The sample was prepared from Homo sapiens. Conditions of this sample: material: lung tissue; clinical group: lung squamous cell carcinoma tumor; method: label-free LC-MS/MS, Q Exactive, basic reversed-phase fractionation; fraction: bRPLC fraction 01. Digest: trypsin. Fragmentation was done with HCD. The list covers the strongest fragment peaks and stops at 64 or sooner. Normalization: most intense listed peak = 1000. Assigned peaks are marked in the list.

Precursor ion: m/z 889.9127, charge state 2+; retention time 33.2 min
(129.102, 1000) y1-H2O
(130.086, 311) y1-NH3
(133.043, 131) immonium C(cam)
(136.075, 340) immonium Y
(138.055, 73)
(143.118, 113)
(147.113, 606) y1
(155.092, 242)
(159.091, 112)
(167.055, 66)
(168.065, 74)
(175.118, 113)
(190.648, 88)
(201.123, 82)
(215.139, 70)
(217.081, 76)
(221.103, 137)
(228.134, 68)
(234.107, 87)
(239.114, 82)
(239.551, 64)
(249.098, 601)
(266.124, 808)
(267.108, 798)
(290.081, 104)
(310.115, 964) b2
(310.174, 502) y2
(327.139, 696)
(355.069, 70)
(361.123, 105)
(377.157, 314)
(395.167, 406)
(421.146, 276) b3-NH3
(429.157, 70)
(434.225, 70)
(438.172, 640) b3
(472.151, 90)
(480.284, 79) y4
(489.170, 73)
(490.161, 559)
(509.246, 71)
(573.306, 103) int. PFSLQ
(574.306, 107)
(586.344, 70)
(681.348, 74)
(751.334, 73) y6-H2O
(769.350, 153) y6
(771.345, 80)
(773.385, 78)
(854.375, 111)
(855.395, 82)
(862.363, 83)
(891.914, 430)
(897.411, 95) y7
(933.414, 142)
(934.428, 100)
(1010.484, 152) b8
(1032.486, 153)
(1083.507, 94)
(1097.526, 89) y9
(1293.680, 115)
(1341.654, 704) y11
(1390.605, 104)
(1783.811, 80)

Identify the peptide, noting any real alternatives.
[Carbamyl]-EHQPFSLQC[Carbamidomethyl]EAVYK
Chance of being right: 0.99

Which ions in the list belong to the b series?
b2, b3 and b8.